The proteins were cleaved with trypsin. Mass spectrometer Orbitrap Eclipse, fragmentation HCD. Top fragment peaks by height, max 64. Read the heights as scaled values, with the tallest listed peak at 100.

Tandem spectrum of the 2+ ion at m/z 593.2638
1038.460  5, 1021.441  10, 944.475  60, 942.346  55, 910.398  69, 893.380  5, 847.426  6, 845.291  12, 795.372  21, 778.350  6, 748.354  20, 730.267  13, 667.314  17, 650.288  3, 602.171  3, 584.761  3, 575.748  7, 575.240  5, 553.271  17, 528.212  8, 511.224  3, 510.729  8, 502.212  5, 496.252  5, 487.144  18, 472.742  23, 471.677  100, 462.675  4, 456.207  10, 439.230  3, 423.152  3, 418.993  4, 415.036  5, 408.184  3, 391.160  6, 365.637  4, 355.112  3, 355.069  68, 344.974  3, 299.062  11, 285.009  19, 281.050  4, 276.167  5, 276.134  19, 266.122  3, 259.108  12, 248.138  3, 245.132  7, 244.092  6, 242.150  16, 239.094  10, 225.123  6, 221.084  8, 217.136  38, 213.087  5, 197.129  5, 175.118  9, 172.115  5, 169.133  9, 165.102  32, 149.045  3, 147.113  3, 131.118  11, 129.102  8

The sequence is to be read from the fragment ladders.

Precursor record: m/z 593.2638 | charge 2+ | neutral mass 1184.513 Da.

Reading from the C-terminal end, the y series starts at water plus a proton (19.018):
y1 175.118: +156.100 = R
y2 276.167: +101.049 = T
y3 439.230: +163.063 = Y
y4 496.252: +57.022 = G
y5 553.271: +57.019 = G
y6 667.314: +114.043 = N
y7 795.372: +128.058 = Q
y8 910.398: +115.026 = D
y9 1038.460: +128.062 = Q
What is left from the last y ion to MH+: 147.06 = F

Beginning at a proton (1.007), read the b ions from the N-terminus:
b2 276.134: +275.127 = a mass that would fit F + Q, or K + M(+15.99)
b3 391.160: +115.026 = D

Match = FQDQNGGYTR, mass (calc.) = 1184.521 Da.

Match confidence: firm
Peak labels: y1 = 175.118 | a2 = 248.138 | b2-NH3 = 259.108 | b2 = 276.134 | y2 = 276.167 | b3 = 391.160 | y3 = 439.230 | y4 = 496.252 | y9-H2O(2+) = 510.729 | y9-NH3(2+) = 511.224 | y5 = 553.271 | y6-NH3 = 650.288 | y6 = 667.314 | y7-NH3 = 778.350 | y7 = 795.372 | y8-NH3 = 893.380 | y8 = 910.398 | y9 = 1038.460